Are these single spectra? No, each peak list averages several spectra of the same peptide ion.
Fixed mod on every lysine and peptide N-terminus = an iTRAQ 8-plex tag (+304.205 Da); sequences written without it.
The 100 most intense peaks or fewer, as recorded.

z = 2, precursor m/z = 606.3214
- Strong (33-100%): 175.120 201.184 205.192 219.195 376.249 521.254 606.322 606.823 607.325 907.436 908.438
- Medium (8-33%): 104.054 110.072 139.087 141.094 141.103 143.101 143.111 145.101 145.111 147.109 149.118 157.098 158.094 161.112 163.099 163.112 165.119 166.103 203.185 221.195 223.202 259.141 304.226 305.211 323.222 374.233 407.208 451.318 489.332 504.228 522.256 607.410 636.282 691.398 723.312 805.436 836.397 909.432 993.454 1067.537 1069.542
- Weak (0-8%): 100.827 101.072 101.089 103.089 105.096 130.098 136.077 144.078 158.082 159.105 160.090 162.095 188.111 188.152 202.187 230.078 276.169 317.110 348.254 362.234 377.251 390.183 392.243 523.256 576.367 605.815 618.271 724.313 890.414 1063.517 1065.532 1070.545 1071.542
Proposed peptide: ALSN[Deamidated]NMTR (confidence 99%)
Modifications: deamidation on N4
Formula: C42[13C]7H86N15[15N]O17S
Theoretical neutral mass: 1210.6283 Da
Matched intensity: 41%
Bond coverage: 7 of 7
Taxon: Escherichia coli
Residues whose order the peaks leave open: none
Peak annotations:
606.32  p^2
521.25  y4
606.82  p^2 13C
175.12  y1
376.25  b1
607.33  p^2 13C2
305.21  cleaved tag
522.26  y4 13C
836.40  y7
723.31  y6
691.40  b4
259.14  y2-NH3
636.28  y5
489.33  b2
158.09  y1-NH3
407.21  y3
805.44  b5
104.05  imm M
504.23  y4-NH3
377.25  b1 13C
724.31  y6 13C
276.17  y2
523.26  y4 13C2
348.25  a1
618.27  y5-H2O
390.18  y3-NH3
576.37  b3
317.11  int. SN[Deamidated]N

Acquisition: The sample was sourced from Escherichia coli. Fragmented by HCD.